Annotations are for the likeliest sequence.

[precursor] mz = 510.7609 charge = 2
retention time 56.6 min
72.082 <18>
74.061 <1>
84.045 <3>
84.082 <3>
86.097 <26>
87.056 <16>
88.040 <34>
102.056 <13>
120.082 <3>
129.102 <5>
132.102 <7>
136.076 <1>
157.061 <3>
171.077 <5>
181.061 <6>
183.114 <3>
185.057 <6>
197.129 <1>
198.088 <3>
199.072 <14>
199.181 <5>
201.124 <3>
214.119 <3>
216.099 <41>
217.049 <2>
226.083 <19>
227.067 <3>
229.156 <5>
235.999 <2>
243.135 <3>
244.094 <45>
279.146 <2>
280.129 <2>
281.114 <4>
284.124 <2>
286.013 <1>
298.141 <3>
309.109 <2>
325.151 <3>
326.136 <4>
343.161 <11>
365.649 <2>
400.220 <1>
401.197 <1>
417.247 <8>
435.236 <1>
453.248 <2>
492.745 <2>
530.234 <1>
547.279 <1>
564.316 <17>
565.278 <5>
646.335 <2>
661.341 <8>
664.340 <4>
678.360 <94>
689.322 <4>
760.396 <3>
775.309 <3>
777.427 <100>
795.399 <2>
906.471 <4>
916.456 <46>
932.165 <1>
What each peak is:
132.10 → y1 +I
417.25 → y3 +RE
564.32 → y4 +F
678.36 → y5 +N
777.43 → y6 +V
906.47 → y7 +E
244.09 → b2 +NE
343.16 → b3 +V
243.14 → y2-H2O
400.22 → y3-NH3
760.40 → y6-NH3
226.08 → b2-H2O
227.07 → b2-NH3
325.15 → b3-H2O
326.14 → b3-NH3
87.06 → a1
216.10 → a2
214.12 → int VN
72.08 → imm. V
84.05 → imm. E-H2O
86.10 → imm. L/I
102.06 → imm. E
120.08 → imm. F
Interpretation: NEVNFREI
P(correct): 99%
Mods: none | Formula: C44H69N13O15 | Error: +3.6 ppm | Share of listed intensity explained: 69% | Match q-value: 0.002 | Protein: Elongin-C (ELOC, Q15369) | Protein positions: 58-65 | Neutral mass: 1019.507 Da | Residues whose order the peaks leave open: R6-E7

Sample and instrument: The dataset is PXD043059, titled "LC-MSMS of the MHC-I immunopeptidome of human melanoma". Organism(s): Homo sapiens. Conditions of this sample: extract: MHC class I immunoprecipitated peptides. Protease treatment was omitted before the peptides were measured. The instrument in this experiment was orbitrap.